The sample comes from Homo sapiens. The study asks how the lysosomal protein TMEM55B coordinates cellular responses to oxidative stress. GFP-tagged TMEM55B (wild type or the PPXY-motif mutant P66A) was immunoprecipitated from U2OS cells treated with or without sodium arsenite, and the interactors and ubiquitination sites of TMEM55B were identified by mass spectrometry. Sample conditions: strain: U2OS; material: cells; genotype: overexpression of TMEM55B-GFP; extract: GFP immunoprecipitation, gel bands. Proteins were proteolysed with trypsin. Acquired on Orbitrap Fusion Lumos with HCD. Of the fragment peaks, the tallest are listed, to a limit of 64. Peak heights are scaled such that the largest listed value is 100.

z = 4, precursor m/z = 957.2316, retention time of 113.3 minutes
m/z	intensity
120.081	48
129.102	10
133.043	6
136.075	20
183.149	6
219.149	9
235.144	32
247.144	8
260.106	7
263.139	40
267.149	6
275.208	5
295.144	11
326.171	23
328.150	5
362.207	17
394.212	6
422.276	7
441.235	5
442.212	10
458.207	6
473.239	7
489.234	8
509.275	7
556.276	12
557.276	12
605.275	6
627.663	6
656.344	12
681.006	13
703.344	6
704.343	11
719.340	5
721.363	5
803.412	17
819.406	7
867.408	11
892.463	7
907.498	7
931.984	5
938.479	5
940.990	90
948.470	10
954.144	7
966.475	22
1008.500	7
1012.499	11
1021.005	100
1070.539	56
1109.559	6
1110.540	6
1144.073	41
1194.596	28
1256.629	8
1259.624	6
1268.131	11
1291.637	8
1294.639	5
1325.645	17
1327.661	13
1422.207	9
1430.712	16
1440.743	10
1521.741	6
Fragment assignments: 1021.005 y_17++, 940.990 y_16++, 1070.539 y_18++, 120.081 imm F, 1144.073 y_19++, 263.139 b_2, 235.144 a_2, 1194.596 y_20++, 326.171 PLD internal, 966.475 b_7, 136.075 imm Y, 1325.645 y_22++, 362.207 b_3, 803.412 b_6, 1430.712 y_24++, 1327.661 y_11, 681.006 y_17+++, 656.344 b_5, 295.144 FF internal, 1012.499 y_17-NH3++, 1268.131 y_21++, 1440.743 y_12, 948.470 b_7-H2O, 129.102 y_1-H2O, 442.212 FFF internal, 1422.207 y_24-NH3++, 219.149 VF-CO internal, 1291.637 b_10, 247.144 VF internal, 1256.629 y_10, 489.234 YPLD internal, 1008.500 y_25+++, 954.144 y_24+++, 892.463 y_15++, 907.498 y_7, 260.106 VC[Carbamidomethyl] internal, 509.275 b_4, 422.276 y_3, 473.239 PLDF internal, 394.212 VFF internal, 133.043 imm C(cam), 1521.741 b_12-H2O, 267.149 FF-CO internal, 458.207 FFY internal, 1109.559 y_9, 1259.624 y_21-NH3++, 627.663 y_16+++, 605.275 FFFY internal, 938.479 a_7, 275.208 y_2, 931.984 y_16-H2O++, 441.235 PTEI internal, 328.150 PTE internal
What it could be:
- YVVFFFYPLDFTFVC[Carbamidomethyl]PTEIIAFSDRAEEFKK [confident, 99%]
Modifications: carbamidomethylation on C15
Elemental formula: C187H261N37O48S
Calculated mass: 3824.8840 Da
Protein match: Peroxiredoxin-1 (PRDX1, Q06830)
Residues: 38-68
Neutral mass: 3824.897 Da